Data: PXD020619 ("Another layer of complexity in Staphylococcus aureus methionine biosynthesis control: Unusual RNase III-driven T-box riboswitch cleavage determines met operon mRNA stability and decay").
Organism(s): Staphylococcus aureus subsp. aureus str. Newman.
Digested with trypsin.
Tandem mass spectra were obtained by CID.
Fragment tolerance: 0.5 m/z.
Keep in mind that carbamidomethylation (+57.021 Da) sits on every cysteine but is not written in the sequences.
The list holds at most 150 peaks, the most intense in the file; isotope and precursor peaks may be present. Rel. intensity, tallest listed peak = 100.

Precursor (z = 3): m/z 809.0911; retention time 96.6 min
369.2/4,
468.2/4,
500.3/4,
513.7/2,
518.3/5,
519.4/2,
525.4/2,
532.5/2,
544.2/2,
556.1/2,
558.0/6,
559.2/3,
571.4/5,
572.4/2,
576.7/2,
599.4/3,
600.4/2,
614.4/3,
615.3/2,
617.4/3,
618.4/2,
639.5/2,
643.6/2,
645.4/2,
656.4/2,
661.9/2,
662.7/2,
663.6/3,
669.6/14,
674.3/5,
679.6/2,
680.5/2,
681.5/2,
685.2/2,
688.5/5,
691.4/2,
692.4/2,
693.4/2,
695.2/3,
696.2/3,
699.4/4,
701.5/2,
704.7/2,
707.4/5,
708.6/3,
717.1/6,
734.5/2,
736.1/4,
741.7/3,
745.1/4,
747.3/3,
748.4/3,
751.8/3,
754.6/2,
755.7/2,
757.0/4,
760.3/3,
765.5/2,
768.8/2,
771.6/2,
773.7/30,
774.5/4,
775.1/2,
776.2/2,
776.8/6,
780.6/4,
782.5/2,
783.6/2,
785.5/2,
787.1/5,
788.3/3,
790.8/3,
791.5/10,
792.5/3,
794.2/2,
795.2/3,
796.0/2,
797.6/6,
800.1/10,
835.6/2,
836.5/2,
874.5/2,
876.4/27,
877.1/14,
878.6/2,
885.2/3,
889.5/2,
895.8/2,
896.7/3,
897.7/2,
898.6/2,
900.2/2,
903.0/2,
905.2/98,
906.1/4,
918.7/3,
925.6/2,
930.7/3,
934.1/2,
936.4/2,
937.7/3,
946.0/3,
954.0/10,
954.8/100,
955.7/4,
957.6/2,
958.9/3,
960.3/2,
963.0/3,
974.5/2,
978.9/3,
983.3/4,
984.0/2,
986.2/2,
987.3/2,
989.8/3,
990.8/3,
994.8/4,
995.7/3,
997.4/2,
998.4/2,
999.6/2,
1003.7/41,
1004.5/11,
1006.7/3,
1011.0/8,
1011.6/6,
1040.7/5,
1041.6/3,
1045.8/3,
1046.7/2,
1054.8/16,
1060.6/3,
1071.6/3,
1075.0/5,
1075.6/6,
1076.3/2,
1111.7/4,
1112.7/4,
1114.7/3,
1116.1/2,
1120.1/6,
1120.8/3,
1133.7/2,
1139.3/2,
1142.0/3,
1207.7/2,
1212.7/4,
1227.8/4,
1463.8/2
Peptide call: GEMSIVGPR[Label:13C(6)15N(4)]PALYNQYELIEK[Label:13C(6)15N(2)] (0.99)
PTMs: a heavy SILAC label on R9 and a heavy SILAC label on K21; Chemical formula: C96[13C]12H171N21[15N]6O33S; Calculated mass: 2424.2478 Da; Precursor error: +1.5 ppm; Share of listed intensity explained: 33%; Backbone bonds with an ion: 4 of 20; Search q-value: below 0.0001; Organism: Staphylococcus aureus; Residues the ladder does not order: G1-M3, S4-I5, P8-K21
Fragment matches: 876.4 = y14++; 905.2 = y15++; 954.8 = y16++; 1054.8 = y18++; 518.3 = b5; 617.4 = b6; 674.3 = b7; 519.4 = b5 isotope